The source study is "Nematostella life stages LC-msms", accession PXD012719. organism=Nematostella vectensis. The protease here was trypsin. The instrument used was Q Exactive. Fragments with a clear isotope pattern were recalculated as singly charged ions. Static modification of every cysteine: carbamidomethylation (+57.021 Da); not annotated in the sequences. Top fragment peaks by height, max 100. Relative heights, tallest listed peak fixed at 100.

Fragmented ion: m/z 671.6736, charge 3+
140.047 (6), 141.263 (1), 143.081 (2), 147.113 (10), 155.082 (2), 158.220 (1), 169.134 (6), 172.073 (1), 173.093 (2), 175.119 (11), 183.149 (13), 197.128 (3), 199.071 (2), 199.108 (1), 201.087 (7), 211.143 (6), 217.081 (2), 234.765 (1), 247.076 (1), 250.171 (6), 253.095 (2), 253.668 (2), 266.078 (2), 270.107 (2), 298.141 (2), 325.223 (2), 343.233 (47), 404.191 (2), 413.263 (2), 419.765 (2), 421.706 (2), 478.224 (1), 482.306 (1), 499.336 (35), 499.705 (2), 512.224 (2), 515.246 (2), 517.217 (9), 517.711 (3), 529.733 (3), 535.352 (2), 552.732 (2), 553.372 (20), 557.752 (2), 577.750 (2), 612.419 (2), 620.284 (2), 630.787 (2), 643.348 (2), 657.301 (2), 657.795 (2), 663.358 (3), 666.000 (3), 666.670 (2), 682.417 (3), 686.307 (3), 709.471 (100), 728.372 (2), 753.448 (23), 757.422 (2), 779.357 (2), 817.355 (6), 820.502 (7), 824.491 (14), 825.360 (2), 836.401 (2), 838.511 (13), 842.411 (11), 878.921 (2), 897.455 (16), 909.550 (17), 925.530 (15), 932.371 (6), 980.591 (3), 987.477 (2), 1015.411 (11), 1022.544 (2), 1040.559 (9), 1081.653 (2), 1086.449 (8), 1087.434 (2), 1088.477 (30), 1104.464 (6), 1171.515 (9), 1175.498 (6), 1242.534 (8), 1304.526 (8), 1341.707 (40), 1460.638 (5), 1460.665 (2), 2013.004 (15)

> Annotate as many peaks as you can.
[(147.113, "y1"), (298.141, "int. AEP"), (325.223, "y3-H2O"), (343.233, "y3"), (413.263, "b3"), (421.706, "b7(2+)"), (478.224, "b8-H2O(2+)"), (515.246, "int. KQEE"), (553.372, "y5"), (630.787, "b11(2+)"), (657.301, "b12-H2O(2+)"), (657.795, "b12-NH3(2+)"), (666.000, "prec-NH3(3+)"), (682.417, "y6"), (728.372, "b6"), (753.448, "y7"), (779.357, "b14(2+)"), (824.491, "y8"), (842.411, "b7"), (925.530, "y9"), (1022.544, "y10-H2O"), (1040.559, "y10"), (1088.477, "b9"), (1171.515, "b10-H2O"), (1242.534, "b11-H2O"), (1460.638, "b13"), (2013.004, "prec")]

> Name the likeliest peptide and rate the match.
{"RKQEEGNMDTAAEPIPVK": "99%"}

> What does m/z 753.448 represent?
You are looking at y7 at m/z 753.448, which corresponds to the last 7 residues (AEPIPVK), charge 1+.